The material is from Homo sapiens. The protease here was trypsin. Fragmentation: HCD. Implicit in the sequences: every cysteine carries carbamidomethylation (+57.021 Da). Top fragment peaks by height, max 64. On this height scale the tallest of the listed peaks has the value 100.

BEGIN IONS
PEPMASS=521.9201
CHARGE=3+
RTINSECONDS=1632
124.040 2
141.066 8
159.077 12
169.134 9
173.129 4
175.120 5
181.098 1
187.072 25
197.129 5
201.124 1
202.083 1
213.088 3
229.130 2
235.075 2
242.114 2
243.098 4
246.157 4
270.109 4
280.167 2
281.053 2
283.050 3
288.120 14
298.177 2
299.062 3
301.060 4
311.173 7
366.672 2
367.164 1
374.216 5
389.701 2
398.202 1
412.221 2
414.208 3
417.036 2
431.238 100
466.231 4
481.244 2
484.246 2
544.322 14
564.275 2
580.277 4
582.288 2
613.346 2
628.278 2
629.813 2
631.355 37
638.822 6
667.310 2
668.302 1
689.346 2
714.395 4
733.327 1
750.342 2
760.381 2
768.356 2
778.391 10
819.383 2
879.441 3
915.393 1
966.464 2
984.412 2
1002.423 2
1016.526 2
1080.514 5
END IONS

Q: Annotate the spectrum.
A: [(159.077, "a2"), (169.134, "internal PV-CO"), (173.129, "internal SI-CO"), (175.120, "y1"), (187.072, "b2"), (197.129, "internal PV"), (201.124, "internal SI"), (202.083, "internal NS"), (229.130, "y2-NH3"), (235.075, "internal M(ox)S"), (246.157, "y2"), (270.109, "b3-H2O"), (280.167, "internal TPV-H2O"), (288.120, "b3"), (298.177, "internal TPV"), (311.173, "internal PVN"), (367.164, "b4-H2O"), (374.216, "y3"), (389.701, "y7²⁺"), (398.202, "internal PVNS"), (412.221, "internal TPVN"), (414.208, "y4-NH3"), (431.238, "y4"), (466.231, "b5-H2O"), (484.246, "b5"), (544.322, "y5"), (580.277, "b6-H2O"), (613.346, "y6-H2O"), (629.813, "y12-H2O²⁺"), (631.355, "y6"), (638.822, "y12²⁺"), (667.310, "b7-H2O"), (689.346, "y13²⁺"), (714.395, "y7-CH4SO"), (760.381, "y7-H2O"), (768.356, "b8-H2O"), (778.391, "y7"), (879.441, "y8"), (915.393, "b9-H2O"), (966.464, "y9"), (1002.423, "b10-H2O"), (1080.514, "y10")]

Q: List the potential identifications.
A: GETPVNSTM(ox)SIGQAR (99%)

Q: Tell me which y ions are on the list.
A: y1, y2, y3, y4, y5, y6, y7, y8, y9, y10, y12 and y13.